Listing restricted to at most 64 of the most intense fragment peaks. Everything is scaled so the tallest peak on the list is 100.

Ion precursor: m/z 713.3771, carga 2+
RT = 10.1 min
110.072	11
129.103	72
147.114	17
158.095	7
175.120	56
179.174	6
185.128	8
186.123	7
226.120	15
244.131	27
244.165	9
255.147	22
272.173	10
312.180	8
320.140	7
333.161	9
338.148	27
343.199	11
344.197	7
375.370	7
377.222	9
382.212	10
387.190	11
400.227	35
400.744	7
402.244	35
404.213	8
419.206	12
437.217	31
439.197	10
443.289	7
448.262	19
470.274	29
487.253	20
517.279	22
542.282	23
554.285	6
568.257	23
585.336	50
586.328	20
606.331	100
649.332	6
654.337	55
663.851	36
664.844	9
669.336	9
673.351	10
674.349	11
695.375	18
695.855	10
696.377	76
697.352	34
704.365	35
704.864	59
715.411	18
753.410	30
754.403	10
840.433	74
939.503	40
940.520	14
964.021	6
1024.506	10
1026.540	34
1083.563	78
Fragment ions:
- y1+, 175.12
- y3+, 402.24
- y4+, 517.28
- y5+, 654.34
- y6+, 753.41
- y7+, 840.43
- y8+, 939.50
- y9+, 1026.54
- y10+, 1083.56
- y10++, 542.28
- y11++, 606.33
- y12++, 663.85
- b3+, 343.20
- b4+, 400.23
- b5+, 487.25
- b6+, 586.33
- b7+, 673.35
- b10+, 1024.51
- y1-NH3+, 158.10
- b4-H2O+, 382.21
- b8-H2O+, 754.40
- precursor-H2O++, 704.37
- precursor-NH3++, 704.86
- internal KG, 186.12
- internal DK, 244.13
- internal SVHD, 439.20
- immonium H, 110.07
Best hit: VDKGSVSVHDNLR (confident, 99%)
Elemental formula: C59H100N20O21
Explained intensity: 57%
Backbone bonds with an ion: 11 of 12
Neutral mass: 1424.740 Da
Stretches of unproven order: N11-L12

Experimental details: Organisms in this study: Nitratidesulfovibrio vulgaris str. Hildenborough and Methanococcus maripaludis S2. The sample: material: whole cells; medium: CCMA medium, anaerobic, 37 °C; time: stationary phase. Proteins were digested with trypsin. Instrument: Orbitrap Exploris 480, HCD.